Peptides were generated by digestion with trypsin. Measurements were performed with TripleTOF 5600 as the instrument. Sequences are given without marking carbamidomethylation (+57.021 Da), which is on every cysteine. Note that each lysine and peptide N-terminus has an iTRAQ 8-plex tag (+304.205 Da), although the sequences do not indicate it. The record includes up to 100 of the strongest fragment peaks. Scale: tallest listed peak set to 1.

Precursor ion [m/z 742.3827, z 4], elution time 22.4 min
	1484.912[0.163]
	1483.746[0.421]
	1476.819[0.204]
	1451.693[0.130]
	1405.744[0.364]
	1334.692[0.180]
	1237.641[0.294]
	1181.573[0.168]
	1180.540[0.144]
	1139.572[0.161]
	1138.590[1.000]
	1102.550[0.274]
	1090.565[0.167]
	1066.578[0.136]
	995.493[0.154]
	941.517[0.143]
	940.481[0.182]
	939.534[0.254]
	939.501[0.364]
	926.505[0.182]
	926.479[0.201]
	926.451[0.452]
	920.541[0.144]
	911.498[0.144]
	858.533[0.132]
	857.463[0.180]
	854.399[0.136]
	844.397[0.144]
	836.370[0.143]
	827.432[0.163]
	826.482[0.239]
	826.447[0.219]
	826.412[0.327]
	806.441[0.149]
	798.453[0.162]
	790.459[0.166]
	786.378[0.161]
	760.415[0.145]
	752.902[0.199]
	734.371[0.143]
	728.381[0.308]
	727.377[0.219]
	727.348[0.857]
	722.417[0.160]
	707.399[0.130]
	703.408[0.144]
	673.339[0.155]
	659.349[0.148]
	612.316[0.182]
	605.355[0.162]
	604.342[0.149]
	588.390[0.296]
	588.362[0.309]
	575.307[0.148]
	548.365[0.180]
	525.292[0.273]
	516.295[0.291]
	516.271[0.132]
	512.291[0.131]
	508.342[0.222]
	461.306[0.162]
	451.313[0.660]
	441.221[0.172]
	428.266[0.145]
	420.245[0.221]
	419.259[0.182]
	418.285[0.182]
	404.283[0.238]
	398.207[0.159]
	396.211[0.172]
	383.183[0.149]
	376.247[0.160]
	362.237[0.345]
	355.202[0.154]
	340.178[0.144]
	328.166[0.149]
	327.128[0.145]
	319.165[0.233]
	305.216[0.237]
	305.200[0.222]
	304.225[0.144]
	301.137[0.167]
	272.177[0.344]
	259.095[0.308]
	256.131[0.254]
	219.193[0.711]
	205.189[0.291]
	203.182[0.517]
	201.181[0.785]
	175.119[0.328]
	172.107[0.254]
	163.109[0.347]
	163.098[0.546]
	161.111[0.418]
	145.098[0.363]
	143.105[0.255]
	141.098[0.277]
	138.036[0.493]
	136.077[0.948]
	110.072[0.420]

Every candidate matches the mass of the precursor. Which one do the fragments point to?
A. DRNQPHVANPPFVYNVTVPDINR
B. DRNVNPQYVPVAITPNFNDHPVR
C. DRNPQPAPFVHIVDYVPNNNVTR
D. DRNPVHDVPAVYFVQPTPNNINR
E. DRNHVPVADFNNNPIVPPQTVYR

Choice D (DRNPVHDVPAVYFVQPTPNNINR). For the b and y ions, the match counts are 2 for A, 2 for B, 4 for C, 11 for D and 6 for E.

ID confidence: very strong
Fragment ions: 175.119: y1, 516.295: y4, 727.377: y6, 1090.565: y19++, 420.245: b1, 512.291: b6++, 1138.590: b7, 1237.641: b8, 1334.692: b9, 1405.744: b10, 752.902: b11++, 659.349: b9-NH3++, 110.072: Imm-H, 136.077: Imm-Y